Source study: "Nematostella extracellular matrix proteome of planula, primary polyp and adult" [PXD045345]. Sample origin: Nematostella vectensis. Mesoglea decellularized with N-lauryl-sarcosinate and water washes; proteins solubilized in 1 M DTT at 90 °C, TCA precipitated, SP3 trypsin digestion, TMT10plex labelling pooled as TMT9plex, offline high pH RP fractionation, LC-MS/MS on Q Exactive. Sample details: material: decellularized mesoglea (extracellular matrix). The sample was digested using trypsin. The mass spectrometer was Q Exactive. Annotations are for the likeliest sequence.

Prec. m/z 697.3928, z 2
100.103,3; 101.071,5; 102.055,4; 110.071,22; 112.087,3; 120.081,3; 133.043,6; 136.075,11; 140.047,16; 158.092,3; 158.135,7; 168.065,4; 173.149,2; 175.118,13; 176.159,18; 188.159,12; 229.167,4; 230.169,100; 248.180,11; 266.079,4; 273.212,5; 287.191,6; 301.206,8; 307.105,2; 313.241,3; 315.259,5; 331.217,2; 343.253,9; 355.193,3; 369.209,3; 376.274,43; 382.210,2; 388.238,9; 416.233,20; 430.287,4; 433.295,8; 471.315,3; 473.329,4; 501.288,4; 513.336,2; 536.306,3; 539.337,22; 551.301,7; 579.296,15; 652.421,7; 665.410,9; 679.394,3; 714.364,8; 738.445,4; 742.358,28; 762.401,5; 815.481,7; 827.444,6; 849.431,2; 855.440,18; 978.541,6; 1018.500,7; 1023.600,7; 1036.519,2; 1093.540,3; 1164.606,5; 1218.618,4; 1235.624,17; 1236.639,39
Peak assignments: 376.274 = y1 +K(+229.16), 539.337 = y2 +Y, 652.421 = y3 +I, 815.481 = y4 +Y, 978.541 = y5 +Y, 287.191 = b1 +(+229.16)-G, 416.233 = b2 +E, 579.296 = b3 +Y, 742.358 = b4 +Y, 855.440 = b5 +I, 1018.500 = b6 +Y, 388.238 = a2, 551.301 = a3, 714.364 = a4, 827.444 = a5, 102.055 = imm E, 136.075 = imm Y, 230.169 = cleaved tag
Top candidate: (+229.16)-GEYYIYK(+229.16) (confidence 99%)
Modifications: a TMT 6/10/11-plex tag on the N-terminus and a TMT 6/10/11-plex tag on K7
Mass error: +1.1 ppm
Species: Nematostella vectensis
Stretches of unproven order: none